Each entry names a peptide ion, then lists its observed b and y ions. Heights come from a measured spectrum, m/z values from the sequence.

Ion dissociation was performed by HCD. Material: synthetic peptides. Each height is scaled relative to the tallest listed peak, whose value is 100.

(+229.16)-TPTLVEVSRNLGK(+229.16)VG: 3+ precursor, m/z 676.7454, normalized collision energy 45
331.22 100 b1
486.81 3 y7^2+
529.32 33 b3
530.33 7 y8^2+
532.37 10 y3
579.86 14 y9^2+
589.39 40 y4
606.86 7 b9^2+
642.40 58 b4
644.38 7 y10^2+
693.92 5 y11^2+
702.47 17 y5
741.47 31 b5
750.46 4 y12^2+
816.51 19 y6
849.51 36 y14^2+
870.51 30 b6
969.58 7 b7
1059.65 4 y8
1287.76 5 y10

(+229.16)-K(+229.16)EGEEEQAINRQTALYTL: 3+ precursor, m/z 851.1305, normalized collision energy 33
132.10 18 y1
233.15 100 y2
294.22 7 b1^2+
358.74 26 b2^2+
387.25 7 b3^2+
396.21 12 y3
451.77 25 b4^2+
516.29 33 b5^2+
580.81 41 b6^2+
587.43 12 b1
644.84 64 b7^2+
680.36 55 b8^2+
681.38 19 y6
716.47 8 b2
736.90 23 b9^2+
793.92 12 b10^2+
871.98 9 b11^2+
902.53 6 b4
936.00 6 b12^2+
965.54 8 y8
986.53 23 b13^2+
1022.05 64 b14^2+
1031.58 8 b5
1078.59 64 b15^2+
1079.58 94 y9
1160.12 17 b16^2+
1160.62 65 b6
1192.67 8 y10
1263.71 7 y11

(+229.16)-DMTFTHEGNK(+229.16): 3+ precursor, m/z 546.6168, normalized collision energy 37
345.20 12 b1
376.28 21 y1
407.22 23 y5^2+
457.75 3 y6^2+
476.24 14 b2
481.73 12 b6^2+
490.32 15 y2
531.28 2 y7^2+
546.26 7 b7^2+
547.34 100 y3
574.77 4 b8^2+
577.29 44 b3
631.79 3 b9^2+
647.33 1 y9^2+
676.38 78 y4
724.35 50 b4
813.44 15 y5
825.40 69 b5
914.49 4 y6
962.46 2 b6

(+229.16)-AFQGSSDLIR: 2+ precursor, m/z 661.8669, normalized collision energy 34
175.12 71 y1
288.20 6 y2
301.21 44 b1
401.29 100 y3
448.28 20 b2
516.31 2 y4
576.33 16 b3
603.35 2 y5
633.36 7 b4
690.38 2 y6
720.39 4 b5
747.40 10 y7
807.42 2 b6
875.46 6 y8
922.45 49 b7
1022.53 13 y9
1035.53 16 b8
1148.61 8 b9

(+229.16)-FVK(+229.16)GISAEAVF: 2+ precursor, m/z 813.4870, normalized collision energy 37
166.09 4 y1
265.15 4 y2
377.24 8 b1
476.31 4 b2
502.34 14 b5^2+
545.85 18 b6^2+
581.37 19 b7^2+
645.89 100 b8^2+
681.41 70 b9^2+
730.95 13 b10^2+
833.56 2 b3
890.59 2 b4
1003.67 2 b5
1090.70 1 b6
1290.78 2 b8
1361.82 1 b9

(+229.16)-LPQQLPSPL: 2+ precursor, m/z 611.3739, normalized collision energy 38
229.15 100 y2
316.19 7 y3
343.25 29 b1
413.24 7 y4
440.31 1 b2
568.37 15 b3
696.42 42 b4
809.51 23 b5
906.56 1 b6
993.59 6 b7

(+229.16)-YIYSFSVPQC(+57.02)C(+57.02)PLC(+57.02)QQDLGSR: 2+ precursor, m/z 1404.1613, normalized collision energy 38
175.12 12 y1
319.17 8 y3
393.23 100 b1
432.26 62 y4
506.32 59 b2
547.28 7 y5
669.38 31 b3
756.41 29 b4
903.48 26 b5
990.51 54 b6
1089.58 14 b7
1173.57 12 y10
1333.60 5 y11
1718.74 10 y14

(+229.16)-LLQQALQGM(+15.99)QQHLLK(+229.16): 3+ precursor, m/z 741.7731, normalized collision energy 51
343.25 100 b1
370.26 2 y4^2+
376.28 69 y1
456.34 92 b2
489.36 66 y2
584.40 92 b3
602.44 37 y3
712.46 75 b4
739.50 12 y4
783.49 51 b5
896.58 15 b6
1024.64 4 b7
1081.66 3 b8

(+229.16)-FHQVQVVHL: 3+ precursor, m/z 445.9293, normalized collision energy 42
132.10 4 y1
257.65 18 b2^2+
269.16 65 y2
321.68 100 b3^2+
368.23 8 y3
371.22 37 b4^2+
377.24 96 b1
435.25 22 b5^2+
467.30 2 y4
514.30 90 b2
642.36 26 b3
741.42 16 b4
869.48 5 b5

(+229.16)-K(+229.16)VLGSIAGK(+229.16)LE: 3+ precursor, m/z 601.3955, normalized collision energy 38
148.06 2 y1
261.14 4 y2
294.22 32 b1^2+
343.75 45 b2^2+
373.73 2 y5^2+
400.29 49 b3^2+
428.80 37 b4^2+
472.32 100 b5^2+
528.86 49 b6^2+
564.38 47 b7^2+
587.43 13 b1
592.89 13 b8^2+
618.40 9 y3
675.42 49 y4
686.50 9 b2
746.46 65 y5
799.58 6 b3
859.55 14 y6
943.63 12 b5
946.58 11 y7
1003.60 26 y8
1056.72 6 b6
1116.68 11 y9
1127.76 4 b7
1184.78 4 b8
1215.75 7 y10